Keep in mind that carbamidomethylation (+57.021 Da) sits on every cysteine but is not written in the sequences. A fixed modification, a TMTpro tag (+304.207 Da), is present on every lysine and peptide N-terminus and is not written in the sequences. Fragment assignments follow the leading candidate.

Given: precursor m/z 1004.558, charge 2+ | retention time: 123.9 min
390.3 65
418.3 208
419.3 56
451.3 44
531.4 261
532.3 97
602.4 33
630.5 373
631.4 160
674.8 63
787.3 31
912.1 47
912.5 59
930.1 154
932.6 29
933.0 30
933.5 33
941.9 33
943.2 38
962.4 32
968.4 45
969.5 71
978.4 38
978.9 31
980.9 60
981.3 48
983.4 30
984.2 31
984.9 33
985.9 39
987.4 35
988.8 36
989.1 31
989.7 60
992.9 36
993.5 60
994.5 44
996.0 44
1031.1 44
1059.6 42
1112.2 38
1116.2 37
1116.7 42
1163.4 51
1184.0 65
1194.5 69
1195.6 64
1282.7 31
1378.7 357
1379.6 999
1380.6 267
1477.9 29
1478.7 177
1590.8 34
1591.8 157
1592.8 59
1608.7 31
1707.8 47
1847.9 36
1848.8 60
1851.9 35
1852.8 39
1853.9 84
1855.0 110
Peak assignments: 451.3 y3 +YLR, 968.4 y8, 1194.5 y10 +PE, 1378.7 y12 +PS, 1590.8 y14 +LV, 418.3 b1 +L, 531.4 b2 +L, 630.5 b3 +V, 390.3 a1, 602.4 a3, 419.3 b1 isotope, 532.3 b2 isotope, 631.4 b3 isotope, 1195.6 y10 isotope
Peptide matches: {"LLVPSPEGMSEIYLR": "near certain"}
PTMs: only the fixed ones
Formula: C85[13C]7H151N19[15N]2O26S
Theoretical neutral mass: 2007.1035 Da
Share of listed intensity explained: 33%
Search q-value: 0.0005
Observed mass: 2007.101 Da

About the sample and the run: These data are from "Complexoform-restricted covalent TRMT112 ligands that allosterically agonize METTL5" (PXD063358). Sample: Homo sapiens. Chemical proteomic (activity-based protein profiling) study of bicyclopyrrolidine acrylamide stereoprobes to find proteins they engage stereoselectively in human cancer cells, leading to a TRMT112 ligand that acts only in the METTL5 complex. These runs are fractions of one TMT multiplex from protein-directed ABPP in Ramos cells pretreated with non-alkyne competitors or DMSO and then with stereomatched alkyne probes. The sample: strain: Ramos; material: cells; extract: streptavidin enrichment of probe-labelled proteins (protein-directed ABPP); method: TMT multiplex, MS3, Orbitrap; multiplexed conditions: DMSO or competitors FWG-1A, FWG-1B, FWG-2A, FWG-2B (50 µM, 3 h) followed by alkyne probes FWG-3A, FWG-3B, FWG-4A, FWG-4B (10 µM, 1 h); fraction: 09. Peptides were produced with trypsin as the protease. For these spectra the fragmentation method was CID. Fragment masses are of low resolution, good to about 0.5 m/z.